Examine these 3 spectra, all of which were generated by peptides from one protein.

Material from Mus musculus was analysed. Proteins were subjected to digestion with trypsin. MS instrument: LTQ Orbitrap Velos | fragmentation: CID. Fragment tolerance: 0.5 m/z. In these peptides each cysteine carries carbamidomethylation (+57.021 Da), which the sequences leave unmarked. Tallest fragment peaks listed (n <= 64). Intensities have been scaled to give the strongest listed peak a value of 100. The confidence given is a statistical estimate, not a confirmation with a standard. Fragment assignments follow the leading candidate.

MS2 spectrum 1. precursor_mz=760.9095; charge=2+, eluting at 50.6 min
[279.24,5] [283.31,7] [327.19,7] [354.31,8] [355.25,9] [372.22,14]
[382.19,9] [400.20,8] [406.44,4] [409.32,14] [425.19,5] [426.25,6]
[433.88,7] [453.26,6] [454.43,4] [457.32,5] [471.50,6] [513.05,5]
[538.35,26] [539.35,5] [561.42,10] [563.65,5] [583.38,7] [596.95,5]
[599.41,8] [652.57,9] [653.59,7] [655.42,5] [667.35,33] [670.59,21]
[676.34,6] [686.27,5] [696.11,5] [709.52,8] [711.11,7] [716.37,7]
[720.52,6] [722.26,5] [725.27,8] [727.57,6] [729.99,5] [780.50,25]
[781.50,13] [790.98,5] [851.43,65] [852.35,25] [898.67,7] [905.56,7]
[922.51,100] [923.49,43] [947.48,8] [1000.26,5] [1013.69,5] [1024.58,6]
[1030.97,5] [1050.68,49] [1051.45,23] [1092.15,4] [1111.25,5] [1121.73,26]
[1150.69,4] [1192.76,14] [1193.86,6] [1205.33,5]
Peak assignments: 409.32 (y3 +FSR) | 538.35 (y4 +E) | 667.35 (y5 +E) | 780.50 (y6 +L) | 851.43 (y7 +A) | 922.51 (y8 +A) | 1050.68 (y9 +K) | 1121.73 (y10 +A) | 561.42 (y10²⁺) | 1192.76 (y11 +A) | 596.95 (y11²⁺) | 400.20 (b5) | 599.41 (b7 +AK) | 670.59 (b8 +A) | 905.56 (y8-NH3) | 382.19 (b5-H2O) | 453.26 (b6-H2O) | 652.57 (b8-H2O) | 372.22 (a5) | 539.35 (y4 isotope) | 781.50 (y6 isotope) | 852.35 (y7 isotope) | 923.49 (y8 isotope) | 1193.86 (y11 isotope)
Rank 1: VASAAAKAALEEFSR, 0.99

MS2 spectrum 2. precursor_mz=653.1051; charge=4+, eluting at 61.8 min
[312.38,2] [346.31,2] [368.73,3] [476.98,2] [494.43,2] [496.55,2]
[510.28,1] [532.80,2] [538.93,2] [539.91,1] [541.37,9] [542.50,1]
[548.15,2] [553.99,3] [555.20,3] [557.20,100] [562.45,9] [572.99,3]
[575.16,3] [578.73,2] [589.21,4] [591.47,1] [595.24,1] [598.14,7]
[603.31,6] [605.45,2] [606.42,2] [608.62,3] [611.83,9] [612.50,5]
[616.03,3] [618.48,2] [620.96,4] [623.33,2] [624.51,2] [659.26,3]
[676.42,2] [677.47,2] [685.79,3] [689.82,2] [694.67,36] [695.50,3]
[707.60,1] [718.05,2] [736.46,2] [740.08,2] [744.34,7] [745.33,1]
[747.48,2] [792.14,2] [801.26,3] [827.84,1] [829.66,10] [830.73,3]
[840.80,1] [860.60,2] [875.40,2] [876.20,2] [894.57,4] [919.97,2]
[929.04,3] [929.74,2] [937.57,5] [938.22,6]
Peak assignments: 676.42 (y7) | 747.48 (y8 +A) | 572.99 (y13²⁺) | 694.67 (y16²⁺ +ATA) | 829.66 (y19²⁺ +GNV) | 937.57 (y21²⁺ +SE) | 736.46 (b6) | 562.45 (b10²⁺) | 611.83 (b11²⁺ +V) | 875.40 (b18²⁺)
Rank 1: KVEHEISEGNVATAAAAALASAATKAK, 0.99

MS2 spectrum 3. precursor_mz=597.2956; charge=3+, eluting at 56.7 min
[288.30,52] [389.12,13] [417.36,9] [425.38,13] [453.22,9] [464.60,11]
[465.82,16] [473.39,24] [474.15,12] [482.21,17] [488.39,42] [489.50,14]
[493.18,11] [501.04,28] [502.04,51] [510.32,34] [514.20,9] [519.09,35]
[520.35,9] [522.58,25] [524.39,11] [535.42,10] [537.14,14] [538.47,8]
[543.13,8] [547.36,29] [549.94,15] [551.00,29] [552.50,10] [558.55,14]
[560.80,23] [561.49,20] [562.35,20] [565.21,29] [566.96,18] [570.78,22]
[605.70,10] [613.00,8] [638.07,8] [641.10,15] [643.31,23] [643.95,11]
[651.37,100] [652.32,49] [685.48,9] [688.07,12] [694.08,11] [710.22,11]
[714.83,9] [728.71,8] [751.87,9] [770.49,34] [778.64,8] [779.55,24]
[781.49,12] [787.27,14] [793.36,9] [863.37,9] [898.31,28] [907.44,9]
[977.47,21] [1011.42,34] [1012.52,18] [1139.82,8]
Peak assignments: 288.30 (y2 +LR) | 417.36 (y3 +E) | 488.39 (y4 +A) | 651.37 (y5 +Y) | 779.55 (y6 +K) | 641.10 (y10²⁺) | 510.32 (b4) | 770.49 (b6 +ME) | 1011.42 (b8 +QL) | 751.87 (b12²⁺) | 561.49 (b9-H2O²⁺) | 502.04 (b12³⁺ or y8-H2O²⁺) | 489.50 (y4 isotope) | 652.32 (y5 isotope) | 1012.52 (b8 isotope)
Rank 1: [Gln->pyro-Glu]-QNFHMEQLKYAELR, 0.99

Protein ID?
SWI/SNF complex subunit SMARCC1 (Smarcc1, P97496).

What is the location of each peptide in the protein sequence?
VASAAAKAALEEFSR (709-723), KVEHEISEGNVATAAAAALASAATKAK (855-881), QNFHMEQLKYAELR (939-952).

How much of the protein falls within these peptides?
5% coverage, from 56 of 1104 residues.